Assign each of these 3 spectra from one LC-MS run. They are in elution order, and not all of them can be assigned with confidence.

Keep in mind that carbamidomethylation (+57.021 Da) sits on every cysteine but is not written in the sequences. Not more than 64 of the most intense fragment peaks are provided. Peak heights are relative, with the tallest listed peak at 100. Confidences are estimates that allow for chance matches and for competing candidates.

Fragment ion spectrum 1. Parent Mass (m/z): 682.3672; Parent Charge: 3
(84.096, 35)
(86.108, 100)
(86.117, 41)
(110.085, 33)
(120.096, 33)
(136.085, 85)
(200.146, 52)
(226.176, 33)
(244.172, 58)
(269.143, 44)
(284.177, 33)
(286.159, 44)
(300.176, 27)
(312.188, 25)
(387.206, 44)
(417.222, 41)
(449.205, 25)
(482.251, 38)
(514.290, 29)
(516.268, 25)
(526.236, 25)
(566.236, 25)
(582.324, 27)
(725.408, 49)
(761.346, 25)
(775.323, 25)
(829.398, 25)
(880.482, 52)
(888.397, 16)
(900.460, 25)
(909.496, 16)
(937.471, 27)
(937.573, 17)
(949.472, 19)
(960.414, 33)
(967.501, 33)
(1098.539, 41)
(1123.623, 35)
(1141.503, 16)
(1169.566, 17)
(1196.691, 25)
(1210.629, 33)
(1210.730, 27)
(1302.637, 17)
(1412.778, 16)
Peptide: no reliable match

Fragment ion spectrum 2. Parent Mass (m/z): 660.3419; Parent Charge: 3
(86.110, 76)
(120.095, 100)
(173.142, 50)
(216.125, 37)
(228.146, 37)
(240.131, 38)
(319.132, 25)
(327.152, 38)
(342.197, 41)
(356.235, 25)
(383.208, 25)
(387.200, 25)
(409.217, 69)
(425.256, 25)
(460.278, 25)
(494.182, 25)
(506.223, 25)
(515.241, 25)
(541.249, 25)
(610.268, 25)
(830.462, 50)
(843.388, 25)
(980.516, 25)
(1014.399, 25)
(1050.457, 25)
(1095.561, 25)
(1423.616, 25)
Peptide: none found

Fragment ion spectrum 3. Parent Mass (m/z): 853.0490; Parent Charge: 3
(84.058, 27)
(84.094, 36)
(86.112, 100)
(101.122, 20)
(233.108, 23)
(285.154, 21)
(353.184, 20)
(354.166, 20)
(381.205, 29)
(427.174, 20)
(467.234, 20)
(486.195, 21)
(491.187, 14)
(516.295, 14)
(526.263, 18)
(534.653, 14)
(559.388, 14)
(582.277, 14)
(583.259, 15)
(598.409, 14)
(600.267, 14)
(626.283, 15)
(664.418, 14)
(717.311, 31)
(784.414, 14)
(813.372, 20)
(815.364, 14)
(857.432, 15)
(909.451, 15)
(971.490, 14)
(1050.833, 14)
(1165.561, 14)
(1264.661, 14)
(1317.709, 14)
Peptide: no peptide assigned

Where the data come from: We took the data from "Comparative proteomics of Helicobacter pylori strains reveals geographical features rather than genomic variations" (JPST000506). Sample details: organism: Helicobacter pylori. Enzymatic digestion was performed using trypsin.